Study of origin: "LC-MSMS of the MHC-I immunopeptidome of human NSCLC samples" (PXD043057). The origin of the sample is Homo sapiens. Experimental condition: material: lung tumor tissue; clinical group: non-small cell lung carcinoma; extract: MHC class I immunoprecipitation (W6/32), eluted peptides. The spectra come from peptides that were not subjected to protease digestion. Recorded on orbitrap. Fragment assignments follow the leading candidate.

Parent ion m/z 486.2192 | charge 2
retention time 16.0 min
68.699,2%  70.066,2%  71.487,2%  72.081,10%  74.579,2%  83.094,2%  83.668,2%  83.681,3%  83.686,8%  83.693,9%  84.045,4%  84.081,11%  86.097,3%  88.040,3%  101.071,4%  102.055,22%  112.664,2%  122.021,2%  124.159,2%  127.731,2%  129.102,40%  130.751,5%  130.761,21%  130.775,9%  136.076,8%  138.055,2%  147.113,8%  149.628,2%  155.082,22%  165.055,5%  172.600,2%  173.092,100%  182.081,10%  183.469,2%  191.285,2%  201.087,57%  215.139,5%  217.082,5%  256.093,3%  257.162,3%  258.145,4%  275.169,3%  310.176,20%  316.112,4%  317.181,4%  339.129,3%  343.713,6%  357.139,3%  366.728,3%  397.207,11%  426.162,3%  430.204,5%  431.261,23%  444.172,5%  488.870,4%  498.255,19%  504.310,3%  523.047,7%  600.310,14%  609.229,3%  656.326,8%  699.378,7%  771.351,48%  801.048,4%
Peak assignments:
* 182.081 = y1
* 310.176 = y2
* 397.207 = y3
* 498.255 = y4
* 656.326 = y6
* 771.351 = y7
* 201.087 = b2
* 316.112 = b3
* 173.092 = a2
* 317.181 = int. TSK
* 84.045 = imm E-H2O
* 84.081 = imm K-NH3
* 88.040 = imm D
* 102.055 = imm E
* 136.076 = imm Y
Interpretation: AEDGTTSKY [99%]
Formula: C40H62N10O18 | Monoisotopic mass: 970.4244 Da | Explained intensity: 53% | Bond coverage: 6 of 8 | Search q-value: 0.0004 | Protein match: ATP synthase F(1) complex subunit delta, mitochondrial (ATP5F1D, P30049) | Residues: 89-97 | Taxon: Homo sapiens | Neutral mass: 970.424 Da | Order taken from the database: A1-E2, G4-T5